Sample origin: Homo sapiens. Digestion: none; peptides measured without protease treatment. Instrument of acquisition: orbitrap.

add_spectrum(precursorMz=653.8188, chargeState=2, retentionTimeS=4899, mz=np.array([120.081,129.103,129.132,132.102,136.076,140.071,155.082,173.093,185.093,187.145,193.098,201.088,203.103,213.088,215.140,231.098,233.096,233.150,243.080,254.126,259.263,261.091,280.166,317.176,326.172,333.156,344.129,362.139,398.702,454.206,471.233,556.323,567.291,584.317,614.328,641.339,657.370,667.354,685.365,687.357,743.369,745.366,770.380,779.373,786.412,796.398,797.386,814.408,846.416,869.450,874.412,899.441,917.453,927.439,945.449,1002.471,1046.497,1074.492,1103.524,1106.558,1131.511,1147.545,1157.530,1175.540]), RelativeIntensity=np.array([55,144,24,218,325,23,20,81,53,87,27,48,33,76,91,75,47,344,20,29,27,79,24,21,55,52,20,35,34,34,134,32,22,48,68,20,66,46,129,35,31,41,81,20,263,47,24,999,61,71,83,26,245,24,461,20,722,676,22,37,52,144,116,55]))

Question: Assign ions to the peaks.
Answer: y1 +L = 132.102, y2 +T = 233.150, y9 = 1106.558, b2 +AE = 201.088, b4 +NR = 471.233, b5 +L = 584.317, b6 +T = 685.365, b7 +E = 814.408, b8 +M = 945.449, b9 +E = 1074.492, b10 +T = 1175.540, y2-H2O = 215.140, b4-NH3 = 454.206, b5-NH3 = 567.291, b6-H2O = 667.354, b7-H2O = 796.398, b7-NH3 = 797.386, b7-H2O++ = 398.702, b8-H2O = 927.439, b10-H2O = 1157.530, a2 = 173.093, a5 = 556.323, a6 = 657.370, a7 = 786.412, a8 = 917.453, a9 = 1046.497, a10 = 1147.545, internal TE-CO = 203.103, internal TE-H2O = 213.088, internal TE = 231.098, internal EM-CO = 233.096, internal EM-H2O = 243.080, internal EM = 261.091, internal TEM-H2O = 344.129, internal TEM = 362.139

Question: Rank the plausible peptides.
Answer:
#1 AENRLTEMETL | 0.99

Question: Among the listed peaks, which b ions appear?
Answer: b2, b4, b5, b6, b7, b8, b9 and b10.

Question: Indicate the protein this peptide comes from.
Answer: Myosin-9 (MYH9, P35579), residues 864 to 874.

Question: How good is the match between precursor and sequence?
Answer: The theoretical m/z is 653.8190, which gives an error of -0.3 ppm.

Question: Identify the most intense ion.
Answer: That's b7 at m/z 814.408, in other words the first 7 residues (AENRLTE), charge 1+.